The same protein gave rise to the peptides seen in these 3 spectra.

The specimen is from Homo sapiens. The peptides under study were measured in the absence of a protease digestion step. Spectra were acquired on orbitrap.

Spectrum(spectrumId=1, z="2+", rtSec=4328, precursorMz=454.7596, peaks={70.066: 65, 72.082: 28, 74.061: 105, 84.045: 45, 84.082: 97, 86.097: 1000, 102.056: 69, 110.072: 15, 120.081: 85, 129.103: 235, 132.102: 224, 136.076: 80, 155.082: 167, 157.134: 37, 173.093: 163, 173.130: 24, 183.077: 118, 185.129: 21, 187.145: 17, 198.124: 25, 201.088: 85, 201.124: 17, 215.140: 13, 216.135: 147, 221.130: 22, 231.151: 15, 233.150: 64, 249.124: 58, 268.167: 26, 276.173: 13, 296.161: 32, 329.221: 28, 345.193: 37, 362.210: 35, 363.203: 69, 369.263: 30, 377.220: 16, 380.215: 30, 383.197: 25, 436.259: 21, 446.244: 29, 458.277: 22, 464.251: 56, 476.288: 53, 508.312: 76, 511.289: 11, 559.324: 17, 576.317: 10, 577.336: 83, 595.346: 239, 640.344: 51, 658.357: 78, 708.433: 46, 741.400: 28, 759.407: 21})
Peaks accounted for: y(1)+ at 132.102, y(2)+ at 233.150, y(3)+ at 380.215, y(4)+ at 508.312, y(5)+ at 595.346, y(6)+ at 708.433, b(2)+ at 201.088, y(2)-H2O+ at 215.140, y(3)-H2O+ at 362.210, y(5)-H2O+ at 577.336, b(2)-H2O+ at 183.077, b(3)-H2O+ at 296.161, b(4)-H2O+ at 383.197, b(5)-H2O+ at 511.289, b(6)-H2O+ at 658.357, b(7)-H2O+ at 759.407, a(1)+ at 102.056, a(2)+ at 173.093, precursor-NH3++ at 446.244, internal AL-CO at 157.134, internal LS-CO at 173.130, internal AL at 185.129, internal SK-H2O at 198.124, internal LS at 201.124, internal SK at 216.135, internal FT-CO at 221.130, internal FT at 249.124, internal KF at 276.173, internal LSK at 329.221, internal SKF-H2O at 345.193, internal SKF at 363.203, internal KFT at 377.220, internal SKFT at 464.251, internal LSKF at 476.288, Imm-T at 74.061, Imm-E-H2O at 84.045, Imm-K-NH3 at 84.082, Imm-L/I at 86.097, Imm-F at 120.081
Top hit: EALSKFTL
Certainty: 99%
Alternative assignments: none found

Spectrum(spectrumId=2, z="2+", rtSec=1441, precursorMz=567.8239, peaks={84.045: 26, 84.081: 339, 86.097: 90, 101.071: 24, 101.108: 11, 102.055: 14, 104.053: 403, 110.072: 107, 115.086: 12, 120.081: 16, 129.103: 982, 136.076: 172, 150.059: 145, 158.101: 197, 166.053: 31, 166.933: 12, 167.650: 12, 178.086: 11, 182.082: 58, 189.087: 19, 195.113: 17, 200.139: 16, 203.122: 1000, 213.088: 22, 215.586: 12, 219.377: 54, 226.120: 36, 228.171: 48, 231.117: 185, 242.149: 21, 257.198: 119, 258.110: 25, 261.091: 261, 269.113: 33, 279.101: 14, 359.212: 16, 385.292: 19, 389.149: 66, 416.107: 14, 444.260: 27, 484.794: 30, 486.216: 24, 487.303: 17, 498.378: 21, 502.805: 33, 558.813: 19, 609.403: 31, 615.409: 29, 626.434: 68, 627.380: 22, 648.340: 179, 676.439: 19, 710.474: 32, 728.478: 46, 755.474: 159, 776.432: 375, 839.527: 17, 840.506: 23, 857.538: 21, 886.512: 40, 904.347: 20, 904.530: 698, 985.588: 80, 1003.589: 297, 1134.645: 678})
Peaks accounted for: y(1)+ at 150.059, y(2)+ at 279.101, y(5)+ at 648.340, y(6)+ at 776.432, y(7)+ at 904.530, y(8)+ at 1003.589, b(2)+ at 231.117, b(3)+ at 359.212, b(4)+ at 487.303, b(5)+ at 615.409, b(6)+ at 728.478, b(8)+ at 985.588, y(2)-H2O+ at 261.091, y(3)-H2O+ at 389.149, y(7)-H2O+ at 886.512, y(7)-NH3++ at 444.260, b(6)-H2O+ at 710.474, b(7)-NH3+ at 839.527, a(2)+ at 203.122, precursor-H2O++ at 558.813, precursor+ at 1134.645, internal VK at 228.171, internal LQ at 242.149, internal KK at 257.198, internal QE at 258.110, internal KKK at 385.292, internal KKKL at 498.378, Imm-E-H2O at 84.045, Imm-K-NH3 at 84.081, Imm-L/I at 86.097, Imm-Q at 101.071, Imm-K at 101.108, Imm-E at 102.055, Imm-M at 104.053
Top hit: MVKKKLQEM
Certainty: 99%
Alternative assignments: none found

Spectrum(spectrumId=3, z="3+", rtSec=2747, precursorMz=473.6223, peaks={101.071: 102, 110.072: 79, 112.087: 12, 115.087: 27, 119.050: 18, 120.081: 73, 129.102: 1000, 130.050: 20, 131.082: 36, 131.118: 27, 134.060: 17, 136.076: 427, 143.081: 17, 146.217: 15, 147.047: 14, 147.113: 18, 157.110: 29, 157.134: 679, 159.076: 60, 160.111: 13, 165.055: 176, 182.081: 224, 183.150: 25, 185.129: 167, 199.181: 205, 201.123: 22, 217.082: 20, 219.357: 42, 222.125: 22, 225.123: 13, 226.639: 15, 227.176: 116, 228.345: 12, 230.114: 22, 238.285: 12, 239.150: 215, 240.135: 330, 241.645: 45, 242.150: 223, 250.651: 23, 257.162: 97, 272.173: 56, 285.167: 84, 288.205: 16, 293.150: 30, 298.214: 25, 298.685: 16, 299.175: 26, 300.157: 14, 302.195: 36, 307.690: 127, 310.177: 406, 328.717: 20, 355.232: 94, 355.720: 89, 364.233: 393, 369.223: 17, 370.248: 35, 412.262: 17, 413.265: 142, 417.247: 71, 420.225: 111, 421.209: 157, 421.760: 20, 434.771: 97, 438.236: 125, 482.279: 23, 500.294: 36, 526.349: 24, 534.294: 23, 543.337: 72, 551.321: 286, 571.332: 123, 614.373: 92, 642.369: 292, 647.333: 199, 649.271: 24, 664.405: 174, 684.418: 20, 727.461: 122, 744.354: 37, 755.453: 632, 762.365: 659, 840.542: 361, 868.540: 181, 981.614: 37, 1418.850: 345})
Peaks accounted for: y(1)+ at 182.081, y(2)+ at 310.177, y(3)+ at 438.236, y(4)+ at 551.321, y(5)+ at 664.405, b(2)+ at 285.167, b(3)+ at 413.265, b(4)+ at 500.294, b(4)++ at 250.651, b(5)+ at 571.332, b(6)+ at 642.369, b(7)+ at 755.453, b(8)+ at 868.540, b(8)++ at 434.771, b(9)+ at 981.614, y(2)-NH3+ at 293.150, y(3)-H2O+ at 420.225, y(3)-NH3+ at 421.209, y(4)-NH3+ at 534.294, b(4)-H2O++ at 241.645, b(7)-H2O++ at 369.223, a(5)+ at 543.337, a(6)+ at 614.373, a(7)+ at 727.461, a(8)+ at 840.542, precursor+ at 1418.850, internal SAA at 230.114, internal ALI at 298.214, internal IIQ at 355.232, internal IQK at 370.248, Imm-Q at 101.071, Imm-R-NH3 at 112.087, Imm-Y at 136.076
Top hit: RQKSAALIIQKY
Certainty: 99%
Alternative assignments: none found

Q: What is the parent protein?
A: Abnormal spindle-like microcephaly-associated protein (ASPM, Q8IZT6).